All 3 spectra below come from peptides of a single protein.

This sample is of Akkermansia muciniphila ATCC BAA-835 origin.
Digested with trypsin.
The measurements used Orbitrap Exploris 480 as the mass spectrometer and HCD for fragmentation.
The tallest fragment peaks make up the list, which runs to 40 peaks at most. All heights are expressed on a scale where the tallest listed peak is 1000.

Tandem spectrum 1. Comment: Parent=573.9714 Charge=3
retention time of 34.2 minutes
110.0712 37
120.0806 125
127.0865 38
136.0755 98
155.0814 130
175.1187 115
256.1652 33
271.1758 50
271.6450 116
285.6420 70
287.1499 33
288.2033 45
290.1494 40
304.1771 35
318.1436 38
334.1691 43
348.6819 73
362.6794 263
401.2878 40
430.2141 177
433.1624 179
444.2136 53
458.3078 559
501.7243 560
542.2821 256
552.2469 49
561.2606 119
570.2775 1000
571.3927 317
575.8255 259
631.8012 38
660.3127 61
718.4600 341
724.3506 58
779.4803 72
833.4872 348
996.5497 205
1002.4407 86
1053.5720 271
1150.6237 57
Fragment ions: [(110.0712, "imm(H)"), (120.0806, "imm(F)"), (127.0865, "internal PG-CO"), (136.0755, "imm(Y)"), (155.0814, "internal PG"), (175.1187, "y1"), (271.1758, "y2-NH3"), (285.6420, "b4++"), (287.1499, "b2-NH3"), (288.2033, "y2"), (304.1771, "b2"), (318.1436, "internal PGY"), (334.1691, "b5++"), (362.6794, "b6++"), (401.2878, "y3"), (444.2136, "b7++"), (458.3078, "y4"), (501.7243, "b8++"), (542.2821, "a4"), (570.2775, "b4"), (571.3927, "y5"), (631.8012, "b10++"), (660.3127, "b11++"), (718.4600, "y6"), (724.3506, "b6"), (833.4872, "y7"), (996.5497, "y8"), (1002.4407, "b8"), (1053.5720, "y9"), (1150.6237, "y10")]
Match: FREHPGYDFLGILR (confident, 99%)

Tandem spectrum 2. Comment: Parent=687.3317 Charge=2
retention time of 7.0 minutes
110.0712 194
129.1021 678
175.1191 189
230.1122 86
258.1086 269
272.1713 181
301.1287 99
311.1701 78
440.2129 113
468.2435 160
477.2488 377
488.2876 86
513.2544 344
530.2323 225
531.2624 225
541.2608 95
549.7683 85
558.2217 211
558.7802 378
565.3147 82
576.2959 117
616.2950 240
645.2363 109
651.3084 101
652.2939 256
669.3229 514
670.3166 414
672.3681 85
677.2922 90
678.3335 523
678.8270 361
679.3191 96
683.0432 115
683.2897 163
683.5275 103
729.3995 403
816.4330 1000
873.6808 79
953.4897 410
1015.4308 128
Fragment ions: [(110.0712, "imm(H)"), (175.1191, "y1"), (230.1122, "a3"), (258.1086, "b3"), (272.1713, "y2"), (301.1287, "internal YH"), (468.2435, "y9-H2O++"), (477.2488, "y9++"), (558.7802, "y10++"), (616.2950, "y11++"), (729.3995, "y7"), (816.4330, "y8"), (953.4897, "y9")]
Match: AADYHSGSANKPR (confident, 99%)

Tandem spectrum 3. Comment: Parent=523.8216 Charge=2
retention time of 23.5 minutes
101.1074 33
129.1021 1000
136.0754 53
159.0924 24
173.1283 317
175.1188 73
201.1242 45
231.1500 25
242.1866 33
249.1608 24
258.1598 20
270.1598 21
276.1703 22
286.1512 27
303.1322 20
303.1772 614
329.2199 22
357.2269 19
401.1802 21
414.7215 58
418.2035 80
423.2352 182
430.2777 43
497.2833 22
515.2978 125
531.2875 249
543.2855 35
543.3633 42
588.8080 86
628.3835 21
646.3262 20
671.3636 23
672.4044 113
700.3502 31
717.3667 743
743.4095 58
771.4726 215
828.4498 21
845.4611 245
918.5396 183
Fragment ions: [(101.1074, "a1"), (175.1188, "y1"), (258.1598, "b2-H2O"), (276.1703, "b2"), (357.2269, "b3-H2O"), (430.2777, "y4"), (543.3633, "y5"), (672.4044, "y6"), (771.4726, "y7"), (918.5396, "y8")]
Match: KFVEIALAR (confident, 99%)
Looks chimeric with: SLKWLDQR (2+, m/z 523.29): b2 201.1242, y2 303.1772, b3 329.2199, y3 418.2035, b4 515.2978, y4 531.2875, b5 628.3835, y5 717.3667, b6 743.4095, y6 845.4611

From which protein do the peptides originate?
Glycosyl transferase family 51 (Amuc_2122, B2UPQ3).

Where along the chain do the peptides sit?
FREHPGYDFLGILR (111-124), KFVEIALAR (169-177), AADYHSGSANKPR (349-361).

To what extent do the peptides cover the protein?
36 of 829 residues; coverage 4%.